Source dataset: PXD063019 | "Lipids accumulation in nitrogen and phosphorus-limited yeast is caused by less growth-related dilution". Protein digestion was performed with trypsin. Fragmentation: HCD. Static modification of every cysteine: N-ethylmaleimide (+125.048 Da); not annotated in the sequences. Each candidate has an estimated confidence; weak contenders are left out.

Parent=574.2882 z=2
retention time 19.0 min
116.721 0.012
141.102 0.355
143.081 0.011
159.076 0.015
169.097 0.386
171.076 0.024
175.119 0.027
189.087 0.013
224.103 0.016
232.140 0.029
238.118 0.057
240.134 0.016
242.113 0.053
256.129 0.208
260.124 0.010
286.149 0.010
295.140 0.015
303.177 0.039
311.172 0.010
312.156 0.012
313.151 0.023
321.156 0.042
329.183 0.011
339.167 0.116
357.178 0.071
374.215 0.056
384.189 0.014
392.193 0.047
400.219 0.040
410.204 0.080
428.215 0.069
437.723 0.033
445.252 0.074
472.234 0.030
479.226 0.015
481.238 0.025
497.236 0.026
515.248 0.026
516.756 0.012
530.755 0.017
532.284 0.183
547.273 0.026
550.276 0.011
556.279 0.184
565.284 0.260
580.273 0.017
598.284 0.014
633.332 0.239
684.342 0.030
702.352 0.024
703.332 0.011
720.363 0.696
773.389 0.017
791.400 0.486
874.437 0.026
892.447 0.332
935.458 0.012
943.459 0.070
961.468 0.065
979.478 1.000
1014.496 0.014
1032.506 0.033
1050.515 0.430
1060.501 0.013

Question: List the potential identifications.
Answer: PASTASTSAAAGR
Estimated probability: 99%
Other possibilities: nothing close

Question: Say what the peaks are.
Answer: 175.119 = y1+ | 232.140 = y2+ | 303.177 = y3+ | 374.215 = y4+ | 445.252 = y5+ | 532.284 = y6+ | 633.332 = y7+ | 720.363 = y8+ | 791.400 = y9+ | 892.447 = y10+ | 979.478 = y11+ | 1050.515 = y12+ | 169.097 = b2+ | 256.129 = b3+ | 357.178 = b4+ | 428.215 = b5+ | 515.248 = b6+ | 703.332 = b8+ | 286.149 = y3-NH3+ | 702.352 = y8-H2O+ | 773.389 = y9-H2O+ | 874.437 = y10-H2O+ | 437.723 = y10-H2O++ | 961.468 = y11-H2O+ | 481.238 = y11-H2O++ | 1032.506 = y12-H2O+ | 516.756 = y12-H2O++ | 238.118 = b3-H2O+ | 339.167 = b4-H2O+ | 410.204 = b5-H2O+ | 497.236 = b6-H2O+ | 598.284 = b7-H2O+ | 141.102 = a2+ | 329.183 = a4+ | 400.219 = a5+ | 565.284 = parent-H2O++ | 143.081 = internal AA | 159.076 = internal AS | 171.076 = internal ST-H2O | 189.087 = internal ST | 242.113 = internal AST-H2O | 260.124 = internal AST

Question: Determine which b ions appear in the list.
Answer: b2, b3, b4, b5, b6 and b8.